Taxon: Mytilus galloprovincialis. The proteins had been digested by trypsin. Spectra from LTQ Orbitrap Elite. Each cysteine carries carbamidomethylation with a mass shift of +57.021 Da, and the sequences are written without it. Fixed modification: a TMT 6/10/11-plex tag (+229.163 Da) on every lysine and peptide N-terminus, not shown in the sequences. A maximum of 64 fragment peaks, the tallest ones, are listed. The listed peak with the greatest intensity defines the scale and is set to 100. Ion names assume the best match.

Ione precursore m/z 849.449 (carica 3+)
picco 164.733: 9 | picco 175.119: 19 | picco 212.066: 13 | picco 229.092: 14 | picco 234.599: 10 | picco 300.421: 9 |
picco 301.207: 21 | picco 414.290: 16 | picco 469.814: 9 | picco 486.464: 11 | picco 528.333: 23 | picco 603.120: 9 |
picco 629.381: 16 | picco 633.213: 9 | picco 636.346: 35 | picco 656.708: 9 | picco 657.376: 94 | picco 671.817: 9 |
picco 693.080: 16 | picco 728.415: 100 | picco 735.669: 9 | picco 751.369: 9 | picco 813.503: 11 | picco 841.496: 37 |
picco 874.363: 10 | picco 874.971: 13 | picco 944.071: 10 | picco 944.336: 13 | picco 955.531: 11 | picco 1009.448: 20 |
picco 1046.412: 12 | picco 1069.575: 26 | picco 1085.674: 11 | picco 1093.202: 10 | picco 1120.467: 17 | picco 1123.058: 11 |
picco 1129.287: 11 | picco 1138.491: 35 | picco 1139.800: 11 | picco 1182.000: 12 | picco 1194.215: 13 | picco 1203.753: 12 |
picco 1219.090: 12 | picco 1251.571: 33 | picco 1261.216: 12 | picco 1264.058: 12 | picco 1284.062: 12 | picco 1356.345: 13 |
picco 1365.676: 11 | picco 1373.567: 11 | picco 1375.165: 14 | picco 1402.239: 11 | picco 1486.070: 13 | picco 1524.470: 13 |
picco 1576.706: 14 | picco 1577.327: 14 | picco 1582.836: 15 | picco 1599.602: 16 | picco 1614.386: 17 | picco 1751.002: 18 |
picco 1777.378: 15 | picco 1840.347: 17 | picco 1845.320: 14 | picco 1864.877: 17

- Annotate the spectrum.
  175.119 -> y1; 229.092 -> int(NN); 301.207 -> b1; 414.290 -> b2; 528.333 -> b3; 629.381 -> a4; 636.346 -> y5; 657.376 -> b4; 728.415 -> b5; 751.369 -> y6; 813.503 -> a6; 841.496 -> b6; 955.531 -> b7; 1009.448 -> y8; 1069.575 -> b8; 1138.491 -> y9; 1251.571 -> y10

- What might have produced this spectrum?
  AINEALNNLLIEEEDYQGLR 99%

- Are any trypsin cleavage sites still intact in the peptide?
  The peptide contains none.

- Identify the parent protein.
  Clathrin heavy chain (MGAL_10B026917, A0A8B6GYC9), residues 1468 to 1487.

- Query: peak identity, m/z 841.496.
  The ion observed at m/z 841.496 is b6. It represents the first 6 residues (AINEAL), charge 1+.